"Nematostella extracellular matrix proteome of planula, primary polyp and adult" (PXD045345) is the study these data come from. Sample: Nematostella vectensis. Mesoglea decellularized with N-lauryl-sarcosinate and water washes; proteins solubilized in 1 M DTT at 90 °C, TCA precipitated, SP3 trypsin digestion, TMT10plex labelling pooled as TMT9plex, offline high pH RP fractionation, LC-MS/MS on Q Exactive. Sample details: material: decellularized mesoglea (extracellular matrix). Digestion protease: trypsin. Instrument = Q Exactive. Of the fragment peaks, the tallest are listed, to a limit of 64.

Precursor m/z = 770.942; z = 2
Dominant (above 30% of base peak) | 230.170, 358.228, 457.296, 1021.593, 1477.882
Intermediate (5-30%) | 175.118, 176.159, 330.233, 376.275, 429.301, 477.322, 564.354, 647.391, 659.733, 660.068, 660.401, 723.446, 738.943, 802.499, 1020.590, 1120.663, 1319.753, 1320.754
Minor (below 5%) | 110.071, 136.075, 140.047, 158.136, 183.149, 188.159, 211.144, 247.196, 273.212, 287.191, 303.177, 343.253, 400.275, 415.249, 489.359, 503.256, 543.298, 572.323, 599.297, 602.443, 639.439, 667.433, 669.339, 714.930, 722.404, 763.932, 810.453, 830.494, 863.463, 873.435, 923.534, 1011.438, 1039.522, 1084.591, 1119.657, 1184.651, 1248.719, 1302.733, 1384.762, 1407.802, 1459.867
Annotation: 376.275 y1+, 477.322 y2+, 564.354 y3+, 1084.591 y7+, 358.228 b1+, 457.296 b2+, 667.433 b4+, 830.494 b5+, 647.391 y4-CH4SO+, 810.453 y5-CH4SO+, 923.534 y6-CH4SO+, 1020.590 y7-CH4SO+, 1119.657 y8-CH4SO+, 330.233 a1+, 429.301 a2+, 639.439 a4+, 802.499 a5+, 738.943 p-CH4SO++, 136.075 Imm-Y, 230.170 cleaved tag
Likeliest peptide: [+229.1629]-QVPLYM[+15.9949]STK[+229.1629]
Posterior probability: 99%
Formula: C64[13C]8H119N13[15N]2O19S; Calculated mass: 1539.8736 Da; Backbone bonds with an ion: 7 of 8; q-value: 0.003; Organism: Nematostella vectensis; Measured neutral mass: 1539.869 Da; Order taken from the database: P3-L4